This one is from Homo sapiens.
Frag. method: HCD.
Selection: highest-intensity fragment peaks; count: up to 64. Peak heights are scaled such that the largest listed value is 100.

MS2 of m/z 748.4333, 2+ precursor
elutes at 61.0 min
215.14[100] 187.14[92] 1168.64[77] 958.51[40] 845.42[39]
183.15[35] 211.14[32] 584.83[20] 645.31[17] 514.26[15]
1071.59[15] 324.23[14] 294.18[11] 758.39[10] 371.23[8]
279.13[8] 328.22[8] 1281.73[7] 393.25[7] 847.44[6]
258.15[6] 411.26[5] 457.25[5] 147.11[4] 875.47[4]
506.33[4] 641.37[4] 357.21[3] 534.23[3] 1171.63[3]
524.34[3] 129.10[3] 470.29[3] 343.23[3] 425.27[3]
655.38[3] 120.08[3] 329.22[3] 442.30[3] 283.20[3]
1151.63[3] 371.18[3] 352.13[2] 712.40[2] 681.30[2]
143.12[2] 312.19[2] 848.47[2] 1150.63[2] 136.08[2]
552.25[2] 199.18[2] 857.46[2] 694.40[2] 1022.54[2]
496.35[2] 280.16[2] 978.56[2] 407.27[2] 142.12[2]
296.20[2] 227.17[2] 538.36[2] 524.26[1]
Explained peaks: {"y1 +K": 147.11, "y2 +F": 294.18, "y3 +Y": 457.25, "y4 +G": 514.26, "y5 +M": 645.31, "y6 +L": 758.39, "y7 +S": 845.42, "y8 +L": 958.51, "y9 +L": 1071.59, "y10 +P": 1168.64, "y10++": 584.83, "y11 +L": 1281.73, "y11++": 641.37, "b2 +TL": 215.14, "b3 +L": 328.22, "b4 +P": 425.27, "b5 +L": 538.36, "y1-H2O": 129.10, "y10-H2O": 1150.63, "b4-H2O": 407.27, "a2": 187.14, "internal LP-CO": 183.15, "internal LL-CO": 199.18, "internal LP": 211.14, "internal LL": 227.17, "internal LLP": 324.23, "internal MGY": 352.13, "internal PLLS": 411.26, "internal PLLSL": 524.34, "internal PLLSLM": 655.38, "imm. F": 120.08, "imm. Y": 136.08, "y10-H2O isotope": 1151.63}
Top candidate: TLLPLLSLMGYFK (0.99)
Calculated monoisotopic mass: 1494.8520 Da
Precursor mass error: +0.0 ppm
Share of listed intensity explained: 85%
Source protein: Multiple inositol polyphosphate phosphatase 1 (MINPP1, Q9UNW1)
Location: 373-385
Taxon: Homo sapiens
Residues whose order the peaks leave open: T1-L2